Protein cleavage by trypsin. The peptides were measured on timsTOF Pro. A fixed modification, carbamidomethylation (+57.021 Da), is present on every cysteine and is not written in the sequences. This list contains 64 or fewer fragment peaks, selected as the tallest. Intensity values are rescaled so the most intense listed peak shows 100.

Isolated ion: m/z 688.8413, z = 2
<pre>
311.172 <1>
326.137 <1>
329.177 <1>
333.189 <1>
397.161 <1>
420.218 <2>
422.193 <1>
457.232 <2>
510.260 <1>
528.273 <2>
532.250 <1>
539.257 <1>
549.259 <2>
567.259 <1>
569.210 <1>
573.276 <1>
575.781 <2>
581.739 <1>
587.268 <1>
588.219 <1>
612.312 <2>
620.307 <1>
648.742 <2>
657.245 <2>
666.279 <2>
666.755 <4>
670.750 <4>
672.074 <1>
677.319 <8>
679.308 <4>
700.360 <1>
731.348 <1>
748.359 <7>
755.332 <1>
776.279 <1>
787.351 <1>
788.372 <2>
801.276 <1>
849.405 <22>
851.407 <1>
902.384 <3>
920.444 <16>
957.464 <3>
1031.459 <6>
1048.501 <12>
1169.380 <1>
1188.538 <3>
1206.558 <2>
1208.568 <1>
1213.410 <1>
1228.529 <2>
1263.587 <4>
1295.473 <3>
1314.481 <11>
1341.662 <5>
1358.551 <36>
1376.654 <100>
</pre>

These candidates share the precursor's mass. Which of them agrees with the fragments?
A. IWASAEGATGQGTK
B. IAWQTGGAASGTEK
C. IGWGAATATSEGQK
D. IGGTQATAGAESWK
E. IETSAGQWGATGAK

Option D. Matching b and y ions: 2 for A, 1 for B, 2 for C, 16 for D and 1 for E.

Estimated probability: 99%
Marked peaks:
311.172,b4-H2O+
329.177,b4+
333.189,y2+
420.218,y3+
457.232,b5+
510.260,b6-H2O+
528.273,b6+
532.250,y4-NH3+
549.259,y4+
620.307,y5+
677.319,y6+
700.360,b8+
731.348,y7-NH3+
748.359,y7+
849.405,y8+
920.444,y9+
957.464,b11+
1031.459,y10-NH3+
1048.501,y10+
1188.538,y12-H2O+
1206.558,y12+
1263.587,y13+